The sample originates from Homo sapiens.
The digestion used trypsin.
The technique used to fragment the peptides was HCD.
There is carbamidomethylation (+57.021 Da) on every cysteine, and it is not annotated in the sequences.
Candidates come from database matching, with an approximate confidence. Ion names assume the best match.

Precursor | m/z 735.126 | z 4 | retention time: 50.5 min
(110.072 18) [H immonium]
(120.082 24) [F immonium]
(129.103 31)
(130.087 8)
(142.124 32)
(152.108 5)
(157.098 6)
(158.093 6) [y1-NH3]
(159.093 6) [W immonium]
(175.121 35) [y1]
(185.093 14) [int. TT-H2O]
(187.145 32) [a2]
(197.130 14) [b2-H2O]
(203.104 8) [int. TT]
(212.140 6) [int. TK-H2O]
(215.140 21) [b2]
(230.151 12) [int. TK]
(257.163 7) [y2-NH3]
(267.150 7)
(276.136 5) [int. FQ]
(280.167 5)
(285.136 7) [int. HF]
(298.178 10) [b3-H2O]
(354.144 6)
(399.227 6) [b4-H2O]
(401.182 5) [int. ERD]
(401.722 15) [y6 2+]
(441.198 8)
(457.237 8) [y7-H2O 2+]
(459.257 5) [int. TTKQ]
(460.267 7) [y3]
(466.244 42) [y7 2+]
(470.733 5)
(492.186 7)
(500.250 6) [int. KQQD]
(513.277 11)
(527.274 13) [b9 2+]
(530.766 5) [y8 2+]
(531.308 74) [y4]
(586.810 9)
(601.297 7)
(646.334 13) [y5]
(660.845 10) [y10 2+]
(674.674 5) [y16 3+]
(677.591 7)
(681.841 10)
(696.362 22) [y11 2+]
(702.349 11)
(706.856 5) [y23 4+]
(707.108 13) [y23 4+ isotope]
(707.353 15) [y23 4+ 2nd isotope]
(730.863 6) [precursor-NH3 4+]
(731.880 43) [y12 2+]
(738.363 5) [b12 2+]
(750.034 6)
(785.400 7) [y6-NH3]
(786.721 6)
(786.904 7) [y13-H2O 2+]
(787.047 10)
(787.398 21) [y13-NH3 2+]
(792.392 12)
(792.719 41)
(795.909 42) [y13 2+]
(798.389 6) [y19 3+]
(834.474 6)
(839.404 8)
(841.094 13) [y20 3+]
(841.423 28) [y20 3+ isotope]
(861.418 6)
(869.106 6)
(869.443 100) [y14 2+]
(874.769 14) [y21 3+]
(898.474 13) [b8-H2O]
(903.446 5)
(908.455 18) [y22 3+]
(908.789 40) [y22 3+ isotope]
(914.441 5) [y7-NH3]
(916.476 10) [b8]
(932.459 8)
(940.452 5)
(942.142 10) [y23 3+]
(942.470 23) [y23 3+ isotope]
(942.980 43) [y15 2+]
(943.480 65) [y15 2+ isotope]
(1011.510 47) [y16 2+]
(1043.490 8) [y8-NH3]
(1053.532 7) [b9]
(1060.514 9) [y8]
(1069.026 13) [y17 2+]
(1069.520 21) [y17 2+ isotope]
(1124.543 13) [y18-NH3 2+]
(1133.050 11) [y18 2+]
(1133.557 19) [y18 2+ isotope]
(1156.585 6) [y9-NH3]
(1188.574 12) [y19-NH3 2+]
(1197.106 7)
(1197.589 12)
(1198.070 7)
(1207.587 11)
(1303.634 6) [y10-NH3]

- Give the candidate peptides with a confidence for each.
  #1 ITTTKQQDHFFQAAFLEERDAWVR [0.99]